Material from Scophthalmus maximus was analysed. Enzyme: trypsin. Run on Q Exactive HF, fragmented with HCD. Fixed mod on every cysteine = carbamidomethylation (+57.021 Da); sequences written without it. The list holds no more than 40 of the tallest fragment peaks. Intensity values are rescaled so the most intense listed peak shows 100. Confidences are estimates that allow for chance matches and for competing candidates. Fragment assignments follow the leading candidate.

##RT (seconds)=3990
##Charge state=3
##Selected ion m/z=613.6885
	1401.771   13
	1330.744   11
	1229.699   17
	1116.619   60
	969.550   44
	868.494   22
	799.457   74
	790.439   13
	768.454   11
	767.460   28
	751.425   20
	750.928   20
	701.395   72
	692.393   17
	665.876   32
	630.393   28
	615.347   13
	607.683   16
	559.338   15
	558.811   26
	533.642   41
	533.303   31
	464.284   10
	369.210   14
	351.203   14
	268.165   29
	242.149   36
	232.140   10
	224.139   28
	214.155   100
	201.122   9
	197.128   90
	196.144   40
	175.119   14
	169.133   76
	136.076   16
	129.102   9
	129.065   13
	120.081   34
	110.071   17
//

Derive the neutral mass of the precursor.
It comes to 1838.044 Da, via (m/z − 1.00728) × 3.

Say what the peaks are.
175.12 [y1], 232.14 [y2], 630.39 [y6], 868.49 [y8], 969.55 [y9], 1116.62 [y10], 558.81 [y10²⁺], 1229.70 [y11], 615.35 [y11²⁺], 1330.74 [y12], 665.88 [y12²⁺], 1401.77 [y13], 701.40 [y13²⁺], 750.93 [y14²⁺], 799.46 [y15²⁺], 533.30 [y15³⁺], 242.15 [b2], 692.39 [y13-H2O²⁺], 224.14 [b2-H2O], 214.16 [a2], 607.68 [prec-H2O³⁺], 169.13 [PV-CO internal], 197.13 [PV internal], 268.17 [PVA internal], 369.21 [PVAT internal], 110.07 [immonium H], 120.08 [immonium F], 533.64 [y15³⁺ M+1], 751.43 [y14²⁺ M+1]

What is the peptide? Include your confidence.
{"QLPVATIFTTHATLLGR": "confident"}